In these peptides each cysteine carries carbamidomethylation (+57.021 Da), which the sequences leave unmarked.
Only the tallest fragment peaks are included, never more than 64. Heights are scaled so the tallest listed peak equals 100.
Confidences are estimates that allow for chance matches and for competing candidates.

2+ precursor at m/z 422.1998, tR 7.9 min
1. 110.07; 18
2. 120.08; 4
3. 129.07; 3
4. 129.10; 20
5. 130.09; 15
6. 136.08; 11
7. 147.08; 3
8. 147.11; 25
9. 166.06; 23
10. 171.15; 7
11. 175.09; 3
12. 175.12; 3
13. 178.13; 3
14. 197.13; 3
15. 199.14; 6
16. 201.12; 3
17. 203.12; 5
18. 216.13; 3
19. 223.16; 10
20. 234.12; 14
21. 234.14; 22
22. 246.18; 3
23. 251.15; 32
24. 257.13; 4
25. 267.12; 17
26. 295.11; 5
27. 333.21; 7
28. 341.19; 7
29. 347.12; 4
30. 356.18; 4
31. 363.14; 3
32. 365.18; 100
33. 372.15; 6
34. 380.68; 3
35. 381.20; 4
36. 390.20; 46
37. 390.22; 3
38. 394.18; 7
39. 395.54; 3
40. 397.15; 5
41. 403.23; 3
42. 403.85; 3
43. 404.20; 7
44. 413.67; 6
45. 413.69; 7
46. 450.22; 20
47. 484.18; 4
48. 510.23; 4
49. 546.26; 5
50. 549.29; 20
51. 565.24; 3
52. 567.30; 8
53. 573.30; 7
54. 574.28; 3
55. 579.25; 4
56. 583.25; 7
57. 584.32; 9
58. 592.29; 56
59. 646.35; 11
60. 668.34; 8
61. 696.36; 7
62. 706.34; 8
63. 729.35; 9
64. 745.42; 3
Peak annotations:
* 120.08 = immonium F
* 129.10 = y1-H2O
* 130.09 = y1-NH3
* 147.11 = y1
* 216.13 = y2-H2O
* 234.14 = y2
* 267.12 = a2
* 295.11 = b2
* 390.20 = precursor-CH4SO²⁺
* 394.18 = b3
* 413.69 = precursor-NH3²⁺
* 450.22 = y4
* 546.26 = b5-CH4SO
* 549.29 = y5
* 696.36 = y6
Putative peptide: M[Oxidation]FVSESK
Est. probability: 0.99
Other candidates: nothing close
Elemental formula: C36H58N8O13S
Theoretical neutral mass: 842.3844 Da
Precursor mass error: +0.8 ppm
Intensity explained: 32%
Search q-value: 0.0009
Source protein: Protein XRP2 (RP2, O75695)
Residues: 324-330
Protein's organism: Homo sapiens

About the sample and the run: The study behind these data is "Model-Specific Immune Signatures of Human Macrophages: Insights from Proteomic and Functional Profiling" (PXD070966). Source organism: Homo sapiens. Sample details: material: PBMC-derived macrophages; treatment: untreated; time: 48 h; medium: RPMI-1640 with 5% human serum and M-CSF. Proteins were proteolysed with trypsin. Run on Orbitrap Exploris 480, fragmented with HCD.